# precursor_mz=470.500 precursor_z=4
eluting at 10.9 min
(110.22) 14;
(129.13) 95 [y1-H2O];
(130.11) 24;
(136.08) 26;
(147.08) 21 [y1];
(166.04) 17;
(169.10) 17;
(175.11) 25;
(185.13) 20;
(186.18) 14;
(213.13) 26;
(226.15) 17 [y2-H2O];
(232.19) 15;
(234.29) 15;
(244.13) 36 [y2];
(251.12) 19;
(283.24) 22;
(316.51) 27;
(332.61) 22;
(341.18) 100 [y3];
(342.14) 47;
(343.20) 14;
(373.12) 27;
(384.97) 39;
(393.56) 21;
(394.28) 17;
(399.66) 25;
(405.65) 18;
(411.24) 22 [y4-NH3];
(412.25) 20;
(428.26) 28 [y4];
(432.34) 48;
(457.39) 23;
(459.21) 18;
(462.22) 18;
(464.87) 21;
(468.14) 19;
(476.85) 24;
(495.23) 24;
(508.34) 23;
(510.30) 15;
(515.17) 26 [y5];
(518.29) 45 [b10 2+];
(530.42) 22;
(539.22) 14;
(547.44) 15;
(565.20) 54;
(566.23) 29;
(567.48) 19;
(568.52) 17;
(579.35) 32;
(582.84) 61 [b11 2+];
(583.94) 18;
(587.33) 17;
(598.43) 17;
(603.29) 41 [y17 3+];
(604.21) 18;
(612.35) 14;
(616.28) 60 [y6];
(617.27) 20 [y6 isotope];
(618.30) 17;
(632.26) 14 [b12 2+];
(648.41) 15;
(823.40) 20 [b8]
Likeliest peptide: AKKEPTPAPDEVTSSPPK 99%
Modifications: none
Molecular formula: C82H135N21O29
Bonds covered: 10 of 17
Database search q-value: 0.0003
Taxon: Drosophila melanogaster
Precursor neutral mass: 1877.971 Da
Order not fixed by the main ion series: K2-A8, P9-D10

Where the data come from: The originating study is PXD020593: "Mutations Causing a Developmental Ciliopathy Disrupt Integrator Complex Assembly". Species listed for the study: Drosophila melanogaster and Homo sapiens. Sample conditions: strain: S2. Protein digestion was performed with trypsin. Data acquired on Orbitrap Fusion. Fragment tolerance: 0.5 m/z.